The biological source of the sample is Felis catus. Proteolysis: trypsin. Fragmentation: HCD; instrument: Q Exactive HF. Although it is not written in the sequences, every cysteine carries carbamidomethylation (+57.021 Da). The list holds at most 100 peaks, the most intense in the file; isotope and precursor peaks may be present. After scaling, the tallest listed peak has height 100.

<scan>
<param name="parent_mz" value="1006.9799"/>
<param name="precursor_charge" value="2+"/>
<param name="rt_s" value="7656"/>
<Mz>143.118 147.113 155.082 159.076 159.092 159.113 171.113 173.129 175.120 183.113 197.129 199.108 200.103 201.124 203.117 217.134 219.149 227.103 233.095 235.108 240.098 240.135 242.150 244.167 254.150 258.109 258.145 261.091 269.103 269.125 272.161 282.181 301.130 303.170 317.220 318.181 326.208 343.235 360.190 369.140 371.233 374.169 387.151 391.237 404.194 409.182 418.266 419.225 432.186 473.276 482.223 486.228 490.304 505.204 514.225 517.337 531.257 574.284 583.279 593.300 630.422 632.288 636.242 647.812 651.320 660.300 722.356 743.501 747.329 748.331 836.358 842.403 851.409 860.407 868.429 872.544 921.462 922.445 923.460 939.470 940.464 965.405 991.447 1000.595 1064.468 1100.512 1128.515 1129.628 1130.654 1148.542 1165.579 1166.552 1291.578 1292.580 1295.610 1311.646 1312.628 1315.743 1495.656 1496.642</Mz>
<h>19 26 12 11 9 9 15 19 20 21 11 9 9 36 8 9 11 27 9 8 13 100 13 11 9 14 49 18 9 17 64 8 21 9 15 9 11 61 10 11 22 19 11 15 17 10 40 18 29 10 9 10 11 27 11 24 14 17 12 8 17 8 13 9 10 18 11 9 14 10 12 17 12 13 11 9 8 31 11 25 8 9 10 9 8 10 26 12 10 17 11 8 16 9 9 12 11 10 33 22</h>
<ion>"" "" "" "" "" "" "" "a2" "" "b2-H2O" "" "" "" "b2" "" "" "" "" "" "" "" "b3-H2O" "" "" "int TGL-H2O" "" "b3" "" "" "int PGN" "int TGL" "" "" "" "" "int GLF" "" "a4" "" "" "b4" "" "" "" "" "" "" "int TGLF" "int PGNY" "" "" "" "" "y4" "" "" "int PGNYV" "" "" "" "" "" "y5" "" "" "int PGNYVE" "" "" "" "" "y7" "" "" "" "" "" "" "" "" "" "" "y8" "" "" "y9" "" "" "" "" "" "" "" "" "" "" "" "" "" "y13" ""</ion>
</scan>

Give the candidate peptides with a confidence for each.
VTGLFPGNYVESIMHYAD
Reliability: firm, 99%
Also possible: -

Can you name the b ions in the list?
b2, b3 and b4.

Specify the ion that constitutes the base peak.
m/z 240.135 = b3-H2O; the first 3 residues (VTG), charge 1+ after loss of water.

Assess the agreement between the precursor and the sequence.
Computed m/z 1006.9748, giving +5.1 ppm error.

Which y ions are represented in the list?
y4, y5, y7, y8, y9 and y13.